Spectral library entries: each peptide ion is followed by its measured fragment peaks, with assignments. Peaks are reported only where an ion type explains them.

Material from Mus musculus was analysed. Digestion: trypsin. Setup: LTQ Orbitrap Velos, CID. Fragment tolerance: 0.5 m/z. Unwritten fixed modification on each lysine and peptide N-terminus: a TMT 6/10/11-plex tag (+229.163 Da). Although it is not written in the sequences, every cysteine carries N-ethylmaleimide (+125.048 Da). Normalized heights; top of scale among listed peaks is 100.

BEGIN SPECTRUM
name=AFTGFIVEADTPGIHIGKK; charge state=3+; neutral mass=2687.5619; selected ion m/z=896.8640
m/z,Int. %,ion
376.32,11,y1
520.96,23,y5^2
654.52,34,y8^2
705.07,100,y9^2
790.63,21,y3
797.84,11,y11^2
862.57,15,y12^2
965.64,15,b7
1040.77,35,y5
1070.66,23,y16^2
1094.61,19,b8
1095.73,14,b8 isotope
1136.67,25,y6-NH3
1137.55,14,y6-NH3 isotope
1157.01,20,b18^2
1165.59,32,b9
1194.96,15,y18^2
1280.57,55,b10
1281.57,18,b10 isotope
1307.74,12,y8
1381.64,11,b11
1523.97,11,y10
END SPECTRUM
Confidence: confident

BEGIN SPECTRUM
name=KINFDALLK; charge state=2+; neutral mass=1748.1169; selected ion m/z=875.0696
m/z,Int. %,ion
376.29,21,y1
377.24,2,y1 isotope
489.35,13,y2
490.34,2,y2 isotope
538.93,9,b5^2
559.46,5,a1
587.41,24,b1
588.38,2,b1 isotope
602.54,6,y3
630.99,10,b7^2
672.61,6,a2
673.50,79,y4
674.50,13,y4 isotope
700.46,9,b2
788.50,9,y5
789.61,2,y5 isotope
814.55,7,b3
815.56,2,b3 isotope
866.30,15,precursor-H2O^2
933.57,2,a4
935.57,7,y6
961.53,5,b4
1032.54,4,y7-NH3
1049.60,18,y7
1050.66,4,y7 isotope
1076.59,100,b5
1077.56,20,b5 isotope
1147.68,11,b6
1148.65,3,b6 isotope
1162.62,23,y8
1163.55,6,y8 isotope
1232.74,3,a7
1260.68,21,b7
1261.70,4,b7 isotope
1345.81,2,a8
1373.77,28,b8
1374.74,5,b8 isotope
END SPECTRUM
Confidence: confident